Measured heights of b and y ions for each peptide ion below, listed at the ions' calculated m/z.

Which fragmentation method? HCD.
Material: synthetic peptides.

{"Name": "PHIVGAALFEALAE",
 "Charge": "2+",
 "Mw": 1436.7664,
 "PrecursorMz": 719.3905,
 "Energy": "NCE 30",
 "mz": [148.060, 219.098, 235.119, 323.687, 332.182, 348.203, 380.229, 403.219, 447.271, 453.763, 504.293, 518.285, 532.261, 553.803, 575.330, 610.345, 646.367, 759.451, 906.520, 1035.562, 1106.599, 1219.683, 1290.720],
 "intensity": [2400, 3999, 1300, 100, 600, 700, 1100, 300, 1000, 2500, 1700, 10000, 500, 6602, 1700, 300, 2700, 6201, 2100, 2400, 6499, 1100, 200],
 "ion": ["y1", "y2", "b2", "b7++", "y3", "b3", "b8++", "y4", "b4", "b9++", "b5", "b10++", "y5", "b11++", "b6", "b12++", "b7", "b8", "b9", "b10", "b11", "b12", "b13"]}

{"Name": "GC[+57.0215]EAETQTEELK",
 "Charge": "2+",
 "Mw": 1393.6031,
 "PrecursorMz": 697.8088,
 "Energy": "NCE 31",
 "mz": [147.113, 218.059, 260.197, 347.102, 389.239, 418.139, 518.282, 619.330, 747.388, 848.436, 977.479, 1048.516, 1177.558],
 "intensity": [6299, 10000, 2800, 4600, 1600, 1500, 1400, 2800, 2600, 8101, 7500, 9102, 7900],
 "ion": ["y1", "b2", "y2", "b3", "y3", "b4", "y4", "y5", "y6", "y7", "y8", "y9", "y10"]}

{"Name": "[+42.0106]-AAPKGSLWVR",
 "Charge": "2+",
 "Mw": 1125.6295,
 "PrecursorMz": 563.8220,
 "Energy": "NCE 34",
 "mz": [175.119, 185.092, 274.187, 282.145, 423.253, 460.267, 467.261, 471.780, 507.298, 573.351, 660.383, 717.404, 845.499, 942.552, 1013.589],
 "intensity": [1400, 700, 300, 100, 2400, 600, 100, 10000, 1899, 400, 700, 7300, 2500, 2800, 100],
 "ion": ["y1", "b2", "y2", "b3", "y7++", "y3", "b5", "y8++", "y9++", "y4", "y5", "y6", "y7", "y8", "y9"]}

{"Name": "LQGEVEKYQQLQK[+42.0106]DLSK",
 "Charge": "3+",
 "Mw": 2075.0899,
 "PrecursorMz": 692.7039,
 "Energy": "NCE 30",
 "mz": [147.113, 234.145, 242.150, 299.171, 347.229, 428.214, 462.256, 527.282, 632.361, 710.893, 760.420, 775.415, 824.949, 873.504, 889.470, 917.981, 947.483, 965.499, 982.010, 1001.563, 1075.542, 1129.621, 1203.600, 1292.684, 1420.779, 1549.822],
 "intensity": [500, 1100, 3999, 600, 900, 200, 900, 200, 1500, 1300, 1700, 1400, 1500, 1600, 600, 10000, 100, 400, 700, 1100, 400, 900, 400, 1500, 100, 100],
 "ion": ["y1", "y2", "b2", "b3", "y3", "b4", "y4", "b5", "y5", "y11++", "y6", "y12++", "y13++", "y7", "y14++", "y15++", "b8", "b16++", "y16++", "y8", "b9", "y9", "b10", "y10", "y11", "y12"]}

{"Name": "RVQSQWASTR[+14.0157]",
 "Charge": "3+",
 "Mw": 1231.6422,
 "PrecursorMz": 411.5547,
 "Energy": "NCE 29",
 "mz": [189.135, 192.621, 256.177, 290.182, 377.214, 384.235, 393.206, 448.251, 471.267, 599.326, 634.331, 762.389, 785.405],
 "intensity": [1899, 400, 1400, 900, 7100, 3701, 400, 10000, 2200, 7598, 6099, 100, 1100],
 "ion": ["y1", "b3++", "b2", "y2", "y3", "b3", "b6++", "y4", "b4", "b5", "y5", "y6", "b6"]}

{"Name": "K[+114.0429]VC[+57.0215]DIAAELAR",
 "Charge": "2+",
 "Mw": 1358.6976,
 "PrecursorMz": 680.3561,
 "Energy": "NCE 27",
 "mz": [175.119, 246.156, 342.214, 359.240, 488.283, 502.244, 559.320, 617.271, 630.357, 730.355, 743.441, 801.392, 858.468, 872.429, 1001.472, 1018.499, 1114.556, 1117.567, 1185.593],
 "intensity": [400, 400, 2500, 600, 600, 700, 1100, 500, 2600, 1000, 1200, 500, 1801, 500, 400, 10000, 300, 1200, 200],
 "ion": ["y1", "y2", "b2", "y3", "y4", "b3", "y5", "b4", "y6", "b5", "y7", "b6", "y8", "b7", "b8", "y9", "b9", "y10", "b10"]}

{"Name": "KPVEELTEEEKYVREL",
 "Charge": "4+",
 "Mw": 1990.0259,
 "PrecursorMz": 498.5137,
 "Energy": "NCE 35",
 "mz": [132.102, 209.126, 226.155, 227.637, 325.223, 340.192, 399.224, 404.240, 417.246, 432.554, 454.266, 468.761, 516.314, 533.282, 583.309, 589.300, 597.804, 648.328, 679.377, 696.393, 704.870, 769.391, 807.472, 936.515, 1065.557, 1194.600],
 "intensity": [4600, 300, 1400, 200, 2300, 400, 300, 1100, 2200, 300, 2600, 800, 3301, 2100, 10000, 3101, 4199, 9800, 6401, 2600, 1300, 400, 2300, 1600, 1400, 300],
 "ion": ["y1", "y3++", "b2", "b4++", "b3", "y5++", "b7++", "y6++", "y3", "y10+++", "b4", "y7++", "y4", "y8++", "b5", "y14+++", "y9++", "y10++", "y5", "b6", "y11++", "y12++", "y6", "y7", "y8", "y9"]}

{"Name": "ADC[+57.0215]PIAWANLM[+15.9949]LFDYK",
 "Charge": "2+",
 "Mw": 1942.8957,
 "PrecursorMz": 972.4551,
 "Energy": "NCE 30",
 "mz": [147.113, 187.071, 310.176, 347.102, 425.203, 444.155, 557.239, 572.271, 628.276, 658.821, 685.356, 799.408, 814.355, 832.391, 879.423, 885.392, 945.475, 1059.518, 1130.555, 1316.634, 1387.672, 1500.755, 1597.808],
 "intensity": [1300, 1300, 4299, 10000, 3401, 2500, 3601, 2700, 4199, 400, 3101, 2400, 2200, 2500, 1300, 800, 1700, 5601, 9502, 8101, 6499, 900, 2000],
 "ion": ["y1", "b2", "y2", "b3", "y3", "b4", "b5", "y4", "b6", "y10++", "y5", "y13++", "b7", "y6", "y14++", "b8", "y7", "y8", "y9", "y10", "y11", "y12", "y13"]}

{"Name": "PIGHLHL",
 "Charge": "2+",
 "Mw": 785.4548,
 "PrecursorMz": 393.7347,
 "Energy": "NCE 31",
 "mz": [132.102, 211.144, 269.161, 328.187, 382.245, 405.224, 518.309, 519.304, 576.325, 689.409],
 "intensity": [1500, 1200, 10000, 1200, 2200, 1500, 1000, 1300, 6899, 2500],
 "ion": ["y1", "b2", "y2", "b6++", "y3", "b4", "b5", "y4", "y5", "y6"]}

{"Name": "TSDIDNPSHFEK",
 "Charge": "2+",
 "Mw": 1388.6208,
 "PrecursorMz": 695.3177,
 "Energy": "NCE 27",
 "mz": [147.113, 189.087, 276.155, 304.114, 372.687, 417.198, 423.224, 429.709, 487.222, 532.225, 543.764, 560.283, 601.278, 622.265, 644.794, 646.268, 647.315, 743.321, 744.367, 858.410, 967.412, 973.437, 1086.521, 1114.480, 1201.548, 1243.523, 1288.580],
 "intensity": [1600, 2300, 1200, 8501, 100, 1500, 2500, 300, 400, 1899, 2000, 1600, 4199, 200, 3000, 900, 1000, 100, 9199, 4900, 900, 10000, 2500, 700, 3301, 1500, 300],
 "ion": ["y1", "b2", "y2", "b3", "y6++", "b4", "y3", "y7++", "y8++", "b5", "y9++", "y4", "y10++", "b11++", "y11++", "b6", "y5", "b7", "y6", "y7", "b9", "y8", "y9", "b10", "y10", "b11", "y11"]}

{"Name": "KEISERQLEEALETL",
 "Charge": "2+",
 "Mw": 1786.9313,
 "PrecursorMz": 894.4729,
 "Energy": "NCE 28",
 "mz": [132.102, 233.150, 258.145, 362.192, 371.229, 458.261, 475.276, 492.777, 546.313, 557.299, 587.304, 621.820, 657.338, 675.356, 713.880, 743.405, 778.402, 828.926, 871.463, 984.547, 1113.590, 1201.642, 1242.632, 1313.670, 1330.685, 1417.717, 1426.754, 1555.796],
 "intensity": [500, 2200, 200, 500, 400, 100, 300, 100, 200, 500, 200, 1801, 6499, 100, 6401, 300, 10000, 5400, 400, 700, 900, 200, 800, 900, 100, 200, 800, 300],
 "ion": ["y1", "y2", "b2", "y3", "b3", "b4", "y4", "b8++", "y5", "b9++", "b5", "b10++", "b11++", "y6", "b12++", "b6", "b13++", "b14++", "b7", "b8", "b9", "y10", "b10", "b11", "y11", "y12", "b12", "b13"]}

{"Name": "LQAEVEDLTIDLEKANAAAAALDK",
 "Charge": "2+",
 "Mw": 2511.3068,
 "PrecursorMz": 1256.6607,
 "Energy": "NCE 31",
 "mz": [147.113, 242.150, 262.140, 313.187, 375.224, 442.230, 446.261, 517.298, 541.298, 588.335, 659.372, 670.341, 730.409, 785.368, 807.938, 844.452, 864.481, 898.452, 915.489, 921.994, 927.478, 986.515, 998.515, 999.499, 1034.034, 1036.050, 1043.584, 1069.552, 1100.571, 1112.583, 1136.089, 1172.627, 1183.608, 1200.119, 1227.610, 1285.711, 1340.694, 1400.738, 1469.737, 1513.822, 1597.832, 1614.870, 1668.869, 1727.954, 1782.912, 1842.981, 1853.949, 1924.986, 1972.023],
 "intensity": [1500, 8701, 3999, 3899, 4500, 6499, 5801, 5098, 3301, 4900, 3401, 2500, 1899, 5200, 400, 3701, 1801, 3201, 6001, 1500, 700, 2500, 600, 2200, 400, 3101, 5898, 600, 2100, 700, 5898, 4600, 800, 1100, 1801, 5098, 500, 10000, 900, 5801, 800, 7500, 700, 2400, 500, 2000, 500, 500, 2400],
 "ion": ["y1", "b2", "y2", "b3", "y3", "b4", "y4", "y5", "b5", "y6", "y7", "b6", "y8", "b7", "y16++", "y9", "y17++", "b8", "y10", "y18++", "b17++", "y19++", "b19++", "b9", "b20++", "y20++", "y11", "b21++", "y21++", "b10", "y22++", "y12", "b23++", "y23++", "b11", "y13", "b12", "y14", "b13", "y15", "b14", "y16", "b15", "y17", "b16", "y18", "b17", "b18", "y19"]}

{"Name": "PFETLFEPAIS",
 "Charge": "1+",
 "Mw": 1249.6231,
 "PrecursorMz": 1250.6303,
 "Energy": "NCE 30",
 "mz": [219.134, 245.128, 374.171, 387.224, 475.219, 516.266, 588.303, 735.371, 864.414, 961.467, 1032.504],
 "intensity": [400, 3501, 10000, 3000, 6899, 700, 3000, 3201, 3999, 800, 800],
 "ion": ["y2", "b2", "b3", "y4", "b4", "y5", "b5", "b6", "b7", "b8", "b9"]}

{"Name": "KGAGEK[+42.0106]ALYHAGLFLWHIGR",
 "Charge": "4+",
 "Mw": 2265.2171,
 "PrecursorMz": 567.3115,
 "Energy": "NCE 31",
 "mz": [175.119, 186.124, 232.140, 241.645, 307.169, 334.685, 342.687, 345.224, 391.227, 436.244, 443.225, 464.761, 482.283, 490.598, 521.303, 528.293, 549.291, 549.814, 551.972, 584.809, 585.333, 608.674, 613.330, 641.341, 651.688, 653.862, 668.363, 669.862, 670.695, 684.367, 694.374, 713.381, 735.394, 743.396, 781.447, 791.936, 797.452, 799.938, 827.454, 892.978, 912.507, 928.515, 960.515, 961.507, 1005.539, 1041.599, 1097.574, 1098.621, 1169.658, 1306.717],
 "intensity": [1000, 200, 2500, 5000, 900, 2400, 600, 6201, 900, 2200, 500, 900, 10000, 400, 200, 500, 2400, 2100, 100, 1400, 3201, 500, 3999, 200, 200, 3799, 6699, 5801, 900, 1899, 700, 1200, 2300, 5498, 2300, 900, 2600, 3201, 1700, 600, 1000, 1300, 2300, 1300, 400, 200, 200, 1899, 1100, 200],
 "ion": ["y1", "b2", "y2", "y4++", "b6++", "y5++", "b7++", "y3", "y6++", "y11+++", "b5", "y7++", "y4", "y12+++", "y8++", "y13+++", "b10++", "y9++", "y14+++", "b11++", "y10++", "y15+++", "b6", "b17+++", "y16+++", "y11++", "y5", "b13++", "y17+++", "b7", "y18+++", "y19+++", "y12++", "b14++", "y6", "y13++", "b8", "b15++", "y14++", "b16++", "y15++", "y7", "b9", "b17++", "y17++", "y8", "b10", "y9", "y10", "y11"]}